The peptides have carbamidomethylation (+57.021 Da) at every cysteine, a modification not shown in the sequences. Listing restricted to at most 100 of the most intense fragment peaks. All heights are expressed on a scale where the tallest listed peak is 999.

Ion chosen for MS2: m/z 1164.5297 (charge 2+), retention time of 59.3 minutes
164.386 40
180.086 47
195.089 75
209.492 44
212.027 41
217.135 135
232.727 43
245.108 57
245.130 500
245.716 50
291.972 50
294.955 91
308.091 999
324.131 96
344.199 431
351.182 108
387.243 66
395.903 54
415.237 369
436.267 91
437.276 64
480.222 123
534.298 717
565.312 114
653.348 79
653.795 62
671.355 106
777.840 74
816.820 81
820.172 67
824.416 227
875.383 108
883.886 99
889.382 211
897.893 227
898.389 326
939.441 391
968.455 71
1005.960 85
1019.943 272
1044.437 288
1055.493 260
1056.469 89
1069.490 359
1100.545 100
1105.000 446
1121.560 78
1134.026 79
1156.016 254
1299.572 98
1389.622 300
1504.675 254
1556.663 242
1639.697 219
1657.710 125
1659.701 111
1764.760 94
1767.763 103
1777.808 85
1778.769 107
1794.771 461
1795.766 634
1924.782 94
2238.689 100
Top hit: IKGHECVDCEAQETHPFVAT
Confidence: high
Runners-up: none in contention
Molecular formula: C98H150N28O34S2; Mass error: +5.9 ppm; Share of listed intensity explained: 66%; Bond coverage: 12 of 19; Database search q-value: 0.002; Measured neutral mass: 2327.045 Da; Cleavage: one end was not made by the enzyme; Order taken from the database: I1-H4, C6-V7, C9-E10, Q12-E13, P16-F17
Marked peaks: internal GH 195.09, internal PF-CO 217.14, internal PF 245.13, internal GHE 324.13, internal PFV 344.20, internal PFVA 415.24, b4 436.27, y5 534.30, b5 565.31, y6-H2O 653.35, y6 671.36, b7 824.42, b15-NH3^2+ 889.38, b15^2+ 897.89, b15^2+ isotope 898.39, b8 939.44, b17^2+ 1019.94, b18^2+ 1069.49, y10 1100.55, b19^2+ 1105.00, precursor-NH3^2+ 1156.02, b11 1299.57, y12 1389.62, y13 1504.68, b13 1556.66, b14-H2O 1639.70, b14 1657.71, b15 1794.77, b15 isotope 1795.77

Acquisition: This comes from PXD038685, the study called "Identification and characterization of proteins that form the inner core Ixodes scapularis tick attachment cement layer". Organisms in this study: Ixodes scapularis and Oryctolagus cuniculus. Experimental condition: extract: urea protein extract, trypsin digest. The proteins had been digested by trypsin. Instrument = Q Exactive HF.